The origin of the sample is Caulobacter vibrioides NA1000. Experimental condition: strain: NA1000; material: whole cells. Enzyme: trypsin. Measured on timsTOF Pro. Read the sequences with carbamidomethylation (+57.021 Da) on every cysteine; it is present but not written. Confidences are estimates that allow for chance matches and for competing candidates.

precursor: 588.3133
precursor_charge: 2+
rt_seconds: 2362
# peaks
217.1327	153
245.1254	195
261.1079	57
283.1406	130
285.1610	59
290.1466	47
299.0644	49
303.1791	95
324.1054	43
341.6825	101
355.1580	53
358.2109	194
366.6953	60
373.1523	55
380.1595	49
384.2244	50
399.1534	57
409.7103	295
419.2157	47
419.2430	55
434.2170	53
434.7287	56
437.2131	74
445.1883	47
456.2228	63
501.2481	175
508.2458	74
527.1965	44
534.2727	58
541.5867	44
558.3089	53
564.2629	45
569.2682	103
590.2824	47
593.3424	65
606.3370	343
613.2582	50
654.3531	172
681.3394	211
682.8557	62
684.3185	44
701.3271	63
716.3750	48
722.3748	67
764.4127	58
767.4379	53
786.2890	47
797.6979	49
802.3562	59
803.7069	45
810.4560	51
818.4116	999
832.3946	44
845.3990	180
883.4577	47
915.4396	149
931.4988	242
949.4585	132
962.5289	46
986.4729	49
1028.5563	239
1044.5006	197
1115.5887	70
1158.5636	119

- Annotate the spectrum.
  217.1327: a(2) | 245.1254: b(2) | 303.1791: y(2) | 358.2109: b(3) | 409.7103: y(7)²⁺ | 606.3370: y(5) | 818.4116: y(7) | 931.4988: y(8) | 1028.5563: y(9)

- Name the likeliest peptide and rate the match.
  FPLPDGFVQR
Confidence in the match: 0.99